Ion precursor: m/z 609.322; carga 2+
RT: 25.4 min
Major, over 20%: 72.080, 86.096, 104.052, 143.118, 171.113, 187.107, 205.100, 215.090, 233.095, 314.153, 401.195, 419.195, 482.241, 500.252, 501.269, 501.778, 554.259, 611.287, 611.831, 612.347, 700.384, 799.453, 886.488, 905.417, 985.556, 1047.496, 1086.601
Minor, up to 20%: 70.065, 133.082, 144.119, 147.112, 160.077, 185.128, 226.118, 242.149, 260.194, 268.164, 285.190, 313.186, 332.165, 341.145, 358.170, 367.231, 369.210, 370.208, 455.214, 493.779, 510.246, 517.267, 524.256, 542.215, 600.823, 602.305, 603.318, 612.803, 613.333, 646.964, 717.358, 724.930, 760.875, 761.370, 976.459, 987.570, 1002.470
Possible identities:
1. MTVSVPEEVVK	99%
PTMs: none
Formula: C53H92N12O18S
Theoretical neutral mass: 1216.6373 Da
Matched intensity: 39%
Backbone bonds with an ion: 6 of 10
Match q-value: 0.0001
Protein match: Trigger factor (tig, G4T2I7)
Location: 15-25
What each peak is:
mz,ion
147.112,y1
700.384,y6
799.453,y7
886.488,y8
985.556,y9
1086.601,y10
233.095,b2
332.165,b3
419.195,b4
314.153,b3-H2O
500.252,b5-H2O
205.100,a2
455.214,internal VPEE
70.065,imm(P)
72.080,imm(V)
104.052,imm(M)

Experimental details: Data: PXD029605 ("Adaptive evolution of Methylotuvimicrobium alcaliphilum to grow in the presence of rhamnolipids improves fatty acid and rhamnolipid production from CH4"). In terms of species, the sample is from Methylotuvimicrobium alcaliphilum 20Z. Sample conditions: material: cells; medium: Pi medium with methane. Peptides were generated by digestion with trypsin. The mass spectrometer used for acquisition was 6550 iFunnel Q-TOF LC/MS.